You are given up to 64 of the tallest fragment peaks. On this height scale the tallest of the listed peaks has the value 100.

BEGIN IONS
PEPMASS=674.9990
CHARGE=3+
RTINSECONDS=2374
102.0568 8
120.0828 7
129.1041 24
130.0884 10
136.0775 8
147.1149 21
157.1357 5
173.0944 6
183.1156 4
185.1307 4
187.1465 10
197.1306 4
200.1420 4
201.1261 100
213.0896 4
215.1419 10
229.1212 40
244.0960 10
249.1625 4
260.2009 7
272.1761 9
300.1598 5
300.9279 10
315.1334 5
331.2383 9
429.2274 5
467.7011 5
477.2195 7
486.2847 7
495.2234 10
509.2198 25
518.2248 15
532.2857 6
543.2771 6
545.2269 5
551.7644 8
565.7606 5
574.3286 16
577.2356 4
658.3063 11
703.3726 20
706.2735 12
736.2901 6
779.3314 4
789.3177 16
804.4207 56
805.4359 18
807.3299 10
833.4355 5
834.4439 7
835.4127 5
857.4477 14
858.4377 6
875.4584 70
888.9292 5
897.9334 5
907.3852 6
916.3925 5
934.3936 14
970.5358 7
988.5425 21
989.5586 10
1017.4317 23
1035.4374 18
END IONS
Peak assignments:
147.1149,y1 +K
260.2009,y2 +I
331.2383,y3 +A
574.3286,y5 +NE
703.3726,y6 +E
804.4207,y7 +T
875.4584,y8 +A
988.5425,y9 +L
897.9334,y16(2+)
229.1212,b2 +DI
300.1598,b3 +A
658.3063,b6 +KDD
934.3936,b8 +M[+15.9949]E
467.7011,b8(2+)
1035.4374,b9 +T
518.2248,b9(2+)
129.1041,y1-H2O
130.0884,y1-NH3
857.4477,y8-H2O
858.4377,y8-NH3
429.2274,y8-H2O(2+)
970.5358,y9-H2O
888.9292,y16-H2O(2+)
916.3925,b8-H2O
1017.4317,b9-H2O
509.2198,b9-H2O(2+)
565.7606,b10-H2O(2+)
201.1261,a2
157.1357,internal IA-CO
173.0944,internal AT
185.1307,internal IA
187.1465,internal TL-CO
197.1306,internal TL-H2O
200.1420,internal AK
215.1419,internal TL
244.0960,internal EN
315.1334,internal NEA
102.0568,immonium E
Best match: DIAKDDM[+15.9949]ETLATENEAIK
Estimated confidence: 99%
PTMs: oxidation on M7; Formula: C83H139N21O35S; Calculated mass: 2021.9463 Da; Precursor error: +14.2 ppm; Explained intensity: 76%; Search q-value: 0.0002; From protein: Leucine--tRNA ligase (leuS, A0AAW9K734); Position in protein: 763-780; Neutral mass: 2021.975 Da; Stretches of unproven order: D1-I2, K4-D6, M7-E8, N14-E15

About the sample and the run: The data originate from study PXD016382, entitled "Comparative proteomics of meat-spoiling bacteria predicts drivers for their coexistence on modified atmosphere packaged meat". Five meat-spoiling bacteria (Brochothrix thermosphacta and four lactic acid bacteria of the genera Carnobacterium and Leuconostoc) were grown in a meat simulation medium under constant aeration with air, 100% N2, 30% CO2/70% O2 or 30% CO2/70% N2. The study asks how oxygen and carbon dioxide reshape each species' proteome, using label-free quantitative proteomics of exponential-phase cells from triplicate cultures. Digestion of the proteins employed trypsin. Mass spectrometer: Q Exactive HF-X. Fragmentation method: HCD.